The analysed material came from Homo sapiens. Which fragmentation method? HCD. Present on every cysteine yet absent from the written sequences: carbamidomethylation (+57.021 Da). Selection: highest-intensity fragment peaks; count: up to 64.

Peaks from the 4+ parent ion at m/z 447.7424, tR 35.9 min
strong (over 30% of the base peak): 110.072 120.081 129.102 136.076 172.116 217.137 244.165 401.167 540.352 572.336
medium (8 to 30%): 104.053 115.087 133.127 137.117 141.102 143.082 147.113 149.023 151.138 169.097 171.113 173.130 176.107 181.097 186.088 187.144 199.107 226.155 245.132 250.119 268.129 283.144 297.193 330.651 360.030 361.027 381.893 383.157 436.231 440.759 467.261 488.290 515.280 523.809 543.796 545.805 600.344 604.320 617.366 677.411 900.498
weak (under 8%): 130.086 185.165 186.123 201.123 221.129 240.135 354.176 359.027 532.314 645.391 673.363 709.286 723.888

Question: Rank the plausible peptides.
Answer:
1. MIPTSDPAANLHPAKPK (secure, 99%)

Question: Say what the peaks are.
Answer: y1 = 147.113 | y2 = 244.165 | y5 = 540.352 | y6 = 677.411 | y9^2+ = 488.290 | y10^2+ = 523.809 | y11^2+ = 572.336 | y11^3+ = 381.893 | y13^2+ = 673.363 | y14^2+ = 723.888 | y15^3+ = 515.280 | b2 = 245.132 | y1-18 = 129.102 | y1-17 = 130.086 | y2-18 = 226.155 | a2 = 217.137 | internal PAA = 240.135 | internal PAK = 297.193 | internal PAAN = 354.176 | internal PTSD = 401.167 | internal ANLH = 436.231 | internal PAANL = 467.261 | internal PAANLH = 604.320 | imm. M = 104.053 | imm. H = 110.072

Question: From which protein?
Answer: DNA-dependent protein kinase catalytic subunit (PRKDC, P78527), residues 602 to 618.

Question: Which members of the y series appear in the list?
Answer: y1, y2, y5, y6, y9, y10, y11, y13, y14 and y15.

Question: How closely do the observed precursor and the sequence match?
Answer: Since the calculated m/z is 447.7423, the error works out to +0.3 ppm.